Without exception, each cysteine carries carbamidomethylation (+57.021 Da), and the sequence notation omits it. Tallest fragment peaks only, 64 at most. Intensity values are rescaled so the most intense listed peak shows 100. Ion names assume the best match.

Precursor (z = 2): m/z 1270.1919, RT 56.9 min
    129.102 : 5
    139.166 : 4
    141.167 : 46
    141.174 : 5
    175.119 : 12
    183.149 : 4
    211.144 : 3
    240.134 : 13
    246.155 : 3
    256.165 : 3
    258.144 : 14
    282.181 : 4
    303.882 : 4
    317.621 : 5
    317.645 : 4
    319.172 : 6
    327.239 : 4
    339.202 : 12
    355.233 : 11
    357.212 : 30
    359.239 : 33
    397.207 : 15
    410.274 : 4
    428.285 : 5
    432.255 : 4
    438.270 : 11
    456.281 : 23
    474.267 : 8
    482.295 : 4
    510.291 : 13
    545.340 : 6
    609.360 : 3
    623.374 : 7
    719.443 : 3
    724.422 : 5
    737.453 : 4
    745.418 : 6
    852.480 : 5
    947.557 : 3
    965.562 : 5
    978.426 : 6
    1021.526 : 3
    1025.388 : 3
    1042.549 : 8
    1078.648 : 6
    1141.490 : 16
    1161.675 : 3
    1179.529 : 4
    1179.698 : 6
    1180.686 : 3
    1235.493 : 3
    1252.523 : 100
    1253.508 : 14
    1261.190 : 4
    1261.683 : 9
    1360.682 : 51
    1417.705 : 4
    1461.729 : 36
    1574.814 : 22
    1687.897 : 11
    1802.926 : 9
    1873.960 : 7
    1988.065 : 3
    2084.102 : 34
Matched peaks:
y1	175.119
y3	319.172
y4	432.255
y5	545.340
y7	745.418
y9	1021.526
y12	1360.682
y13	1461.729
y14	1574.814
y15	1687.897
y16	1802.926
y17	1873.960
y19	2084.102
y19 2+	1042.549
b2	258.144
b3	357.212
b4	456.281
b7	737.453
b8	852.480
b9	965.562
b10	1078.648
b11	1179.698
b2-H2O	240.134
b3-H2O	339.202
b4-H2O	438.270
b7-H2O	719.443
b9-H2O	947.557
b11-H2O	1161.675
a4	428.285
precursor-H2O 2+	1261.190
precursor-NH3 2+	1261.683
int(PL-CO)	183.149
int(PL)	211.144
int(PLA)	282.181
int(KVV)	327.239
int(PLAD)	397.207
int(PLADI)	510.291
int(PLADII)	623.374
Plausible peptides:
* EKVVPLADIITPNQFEAELLSGR (confident, 99%)
PTMs: none
Elemental formula: C114H187N29O36
Calculated mass: 2538.3694 Da
Cleavages seen: 15 of 22
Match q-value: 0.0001

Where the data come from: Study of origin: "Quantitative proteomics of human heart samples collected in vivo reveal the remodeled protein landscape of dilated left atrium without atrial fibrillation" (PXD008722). In terms of species, the sample is from Homo sapiens. The sample: material: right atrium biopsy; clinical group: mitral valve regurgitation; fraction: 3. Proteins were proteolysed with trypsin. Mass spectrometer Q Exactive, fragmentation HCD.